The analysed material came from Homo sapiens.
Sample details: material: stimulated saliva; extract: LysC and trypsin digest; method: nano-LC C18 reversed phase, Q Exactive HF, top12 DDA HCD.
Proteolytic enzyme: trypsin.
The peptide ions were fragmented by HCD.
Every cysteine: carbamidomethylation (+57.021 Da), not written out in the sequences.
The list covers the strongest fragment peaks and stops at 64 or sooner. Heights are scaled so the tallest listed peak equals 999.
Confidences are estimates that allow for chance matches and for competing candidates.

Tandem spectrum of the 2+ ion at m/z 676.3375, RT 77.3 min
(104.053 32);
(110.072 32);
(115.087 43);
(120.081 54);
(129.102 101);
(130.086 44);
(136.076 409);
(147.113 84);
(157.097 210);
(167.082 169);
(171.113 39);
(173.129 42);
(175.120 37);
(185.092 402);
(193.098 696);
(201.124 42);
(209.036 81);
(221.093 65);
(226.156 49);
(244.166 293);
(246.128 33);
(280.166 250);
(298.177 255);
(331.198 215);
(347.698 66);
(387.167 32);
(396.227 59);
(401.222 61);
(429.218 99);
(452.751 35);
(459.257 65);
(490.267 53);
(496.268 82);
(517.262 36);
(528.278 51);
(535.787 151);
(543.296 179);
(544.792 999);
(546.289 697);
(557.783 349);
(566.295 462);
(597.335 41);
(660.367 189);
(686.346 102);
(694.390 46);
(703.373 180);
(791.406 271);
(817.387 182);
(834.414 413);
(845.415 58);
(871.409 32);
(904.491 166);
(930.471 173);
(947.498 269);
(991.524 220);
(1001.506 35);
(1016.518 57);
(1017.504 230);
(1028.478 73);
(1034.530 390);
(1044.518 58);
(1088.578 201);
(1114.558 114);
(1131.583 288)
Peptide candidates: {"GYPSLMR(cit)SQSPK": "probable, 95%"}
Chemical formula: C58H94N16O19S
Calculated monoisotopic mass: 1350.6602 Da
Intensity explained: 69%
Measured neutral mass: 1350.660 Da
Order taken from the database: G1-Y2
Peaks accounted for:
y1	147.113
y2	244.166
y3	331.198
y4	459.257
y5	546.289
y6	703.373
y7	834.414
y8	947.498
y9	1034.530
y10	1131.583
y10^2+	566.295
b2	221.093
y1-H2O	129.102
y1-NH3	130.086
y2-H2O	226.156
y5-H2O	528.278
y6-NH3	686.346
y7-NH3	817.387
y8-NH3	930.471
y9-H2O	1016.518
y9-NH3	1017.504
y10-NH3	1114.558
y10-NH3^2+	557.783
b4-H2O	387.167
a2	193.098
internal-PS-CO	157.097
internal-PS-H2O	167.082
internal-SL-CO	173.129
internal-PS	185.092
internal-SL	201.124
internal-PSL-H2O	280.166
internal-PSL	298.177
internal-PSLM	429.218
immonium M	104.053
immonium Y	136.076